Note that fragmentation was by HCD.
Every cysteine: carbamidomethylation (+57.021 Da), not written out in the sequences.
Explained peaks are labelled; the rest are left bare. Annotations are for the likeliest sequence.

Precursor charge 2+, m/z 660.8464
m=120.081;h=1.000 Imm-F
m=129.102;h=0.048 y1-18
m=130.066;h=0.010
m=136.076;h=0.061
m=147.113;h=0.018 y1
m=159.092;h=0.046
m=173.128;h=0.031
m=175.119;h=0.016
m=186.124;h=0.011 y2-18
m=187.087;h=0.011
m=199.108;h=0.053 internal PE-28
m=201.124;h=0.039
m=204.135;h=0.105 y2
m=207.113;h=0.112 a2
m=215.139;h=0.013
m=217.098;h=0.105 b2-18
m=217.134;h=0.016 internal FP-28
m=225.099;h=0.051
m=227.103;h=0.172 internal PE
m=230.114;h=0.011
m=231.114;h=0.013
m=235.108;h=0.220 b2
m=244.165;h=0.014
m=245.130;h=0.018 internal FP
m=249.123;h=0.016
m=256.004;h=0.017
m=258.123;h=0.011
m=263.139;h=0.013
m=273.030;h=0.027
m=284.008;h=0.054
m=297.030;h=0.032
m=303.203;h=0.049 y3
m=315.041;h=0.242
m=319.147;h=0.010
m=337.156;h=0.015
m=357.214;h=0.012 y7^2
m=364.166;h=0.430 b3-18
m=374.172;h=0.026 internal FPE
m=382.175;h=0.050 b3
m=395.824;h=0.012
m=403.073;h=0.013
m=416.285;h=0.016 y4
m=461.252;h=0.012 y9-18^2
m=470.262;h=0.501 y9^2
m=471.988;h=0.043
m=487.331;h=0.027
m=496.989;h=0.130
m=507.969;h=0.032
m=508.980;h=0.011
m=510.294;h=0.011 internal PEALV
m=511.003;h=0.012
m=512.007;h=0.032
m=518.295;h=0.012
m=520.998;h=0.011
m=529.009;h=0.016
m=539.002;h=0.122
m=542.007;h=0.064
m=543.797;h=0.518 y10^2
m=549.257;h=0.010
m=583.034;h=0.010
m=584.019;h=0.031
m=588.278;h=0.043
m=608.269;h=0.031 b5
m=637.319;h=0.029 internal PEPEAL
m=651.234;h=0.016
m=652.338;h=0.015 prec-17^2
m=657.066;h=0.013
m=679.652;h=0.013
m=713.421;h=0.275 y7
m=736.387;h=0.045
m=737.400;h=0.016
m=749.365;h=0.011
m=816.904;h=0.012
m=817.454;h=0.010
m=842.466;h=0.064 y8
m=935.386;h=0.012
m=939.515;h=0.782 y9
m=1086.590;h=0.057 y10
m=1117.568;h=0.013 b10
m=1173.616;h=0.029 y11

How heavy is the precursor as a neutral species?
1319.678 Da [(m/z − 1.00728) × 2].

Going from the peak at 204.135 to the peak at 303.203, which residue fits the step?
The gap amounts to 99.068; the matching residue is valine (V) at residue mass 99.068.

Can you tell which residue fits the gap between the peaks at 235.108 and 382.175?
Gap of 147.067 observed, consistent with residue mass 147.068 for phenylalanine (F).

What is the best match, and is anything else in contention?
FSFPEPEALVGK (prob. 99%)

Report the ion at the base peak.
m/z 120.081 corresponds to Imm-F, i.e. the immonium ion of phenylalanine.

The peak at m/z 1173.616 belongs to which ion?
The peak at m/z 1173.616 is assigned to y11, which represents the last 11 residues (SFPEPEALVGK), charge 1+.

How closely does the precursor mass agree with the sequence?
The calculated m/z comes out at 660.8454, for an error of +1.6 ppm.

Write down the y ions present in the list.
y1, y2, y3, y4, y7, y8, y9, y10 and y11.